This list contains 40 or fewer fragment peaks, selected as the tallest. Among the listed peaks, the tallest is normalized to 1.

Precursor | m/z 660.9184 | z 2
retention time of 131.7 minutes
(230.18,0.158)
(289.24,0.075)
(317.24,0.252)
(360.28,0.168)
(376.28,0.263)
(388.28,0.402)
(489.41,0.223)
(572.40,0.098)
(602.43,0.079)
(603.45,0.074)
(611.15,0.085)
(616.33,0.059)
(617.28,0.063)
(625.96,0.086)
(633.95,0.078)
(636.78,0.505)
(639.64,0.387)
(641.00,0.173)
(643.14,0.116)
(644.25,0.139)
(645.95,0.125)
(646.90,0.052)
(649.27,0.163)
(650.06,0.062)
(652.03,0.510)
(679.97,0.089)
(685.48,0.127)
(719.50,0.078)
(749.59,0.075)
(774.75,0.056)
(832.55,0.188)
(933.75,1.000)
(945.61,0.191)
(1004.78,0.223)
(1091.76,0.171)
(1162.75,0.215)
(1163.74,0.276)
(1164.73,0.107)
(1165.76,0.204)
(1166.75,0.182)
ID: [TMT6plex]-SAPSLFLK[TMT6plex]
Chance of being right: 99%
Other contenders: none
Modified residues: a TMT 6/10/11-plex tag on the N-terminus and a TMT 6/10/11-plex tag on K8
Theoretical neutral mass: 1319.8219 Da
Precursor mass error: +0.3 ppm
Explained intensity: 50%
Protein match: CCR4-NOT transcription complex subunit 10 (CNOT10, Q9H9A5)
Protein positions: 249-256
Protein's organism: Homo sapiens
Neutral mass: 1319.822 Da
Termini: one end was not made by the enzyme
Residues the ladder does not order: P3-S4
Peak annotations: 376.28 [y1 +K[TMT6plex]], 489.41 [y2 +L], 749.59 [y4 +LF], 933.75 [y6 +PS], 1004.78 [y7 +A], 317.24 [b1 +[TMT6plex]-S], 388.28 [b2 +A], 572.40 [b4 +PS], 685.48 [b5 +L], 832.55 [b6 +F], 945.61 [b7 +L], 289.24 [a1], 360.28 [a2], 652.03 [prec-H2O++]

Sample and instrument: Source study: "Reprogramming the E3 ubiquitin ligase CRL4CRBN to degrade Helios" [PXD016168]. The sample comes from Homo sapiens. Experimental condition: run type: fraction series; strain: Jurkat; material: cells; health: T-cell acute lymphoblastic leukemia cell line; time: 4 hours; tmt channels: vehicle (DMSO) x3, ALV1 1 µM, ALV2 1 µM; fraction: 21. Digestion: trypsin. Mass spectrometer: Orbitrap Fusion Lumos. Fragmentation method: CID. MS2 resolution: low (0.5 m/z tolerance).